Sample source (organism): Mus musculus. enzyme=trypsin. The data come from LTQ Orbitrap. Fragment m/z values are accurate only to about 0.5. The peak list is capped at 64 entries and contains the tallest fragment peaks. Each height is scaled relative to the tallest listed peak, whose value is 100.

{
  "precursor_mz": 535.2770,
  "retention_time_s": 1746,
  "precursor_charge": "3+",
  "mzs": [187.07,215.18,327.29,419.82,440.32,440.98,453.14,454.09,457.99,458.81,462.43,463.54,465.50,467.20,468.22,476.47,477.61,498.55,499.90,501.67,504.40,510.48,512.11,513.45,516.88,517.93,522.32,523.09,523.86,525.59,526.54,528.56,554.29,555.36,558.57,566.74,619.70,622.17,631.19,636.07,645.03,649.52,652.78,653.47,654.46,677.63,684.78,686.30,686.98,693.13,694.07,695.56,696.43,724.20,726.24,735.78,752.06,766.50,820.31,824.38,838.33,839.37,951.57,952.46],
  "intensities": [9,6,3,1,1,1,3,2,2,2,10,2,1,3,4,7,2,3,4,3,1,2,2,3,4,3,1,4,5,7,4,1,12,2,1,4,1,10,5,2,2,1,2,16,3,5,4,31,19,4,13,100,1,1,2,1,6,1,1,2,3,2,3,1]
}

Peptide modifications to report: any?
Yes, the peptide has a heavy SILAC label on K13.

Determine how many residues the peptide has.
Peptide length = 13 residues.

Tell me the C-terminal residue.
Residue: lysine (K).

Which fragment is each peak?
695.56 -> y11++; 686.30 -> y11-H2O++; 653.47 -> y5+; 554.29 -> y4+; 622.17 -> y10-H2O++ or y10-NH3++; 187.07 -> a2+; 476.47 -> b8++; 752.06 -> y12++; 215.18 -> b2+; 566.74 -> y9++; 951.57 -> b8+; 838.33 -> b7+; 453.14 -> y3+; 654.46 -> y5+ isotope; 498.55 -> y8++; 555.36 -> y4+ isotope; 839.37 -> b7+ isotope; 952.46 -> b8+ isotope

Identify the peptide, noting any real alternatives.
1. TLEQHDNIVTHYK(+6.02): 99%

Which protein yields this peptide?
General vesicular transport factor p115 (Uso1, Q9Z1Z0), residues 644 to 656.

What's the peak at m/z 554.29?
The ion y4+ gives the peak at m/z 554.29; it corresponds to the last 4 residues (THYK), charge 1+.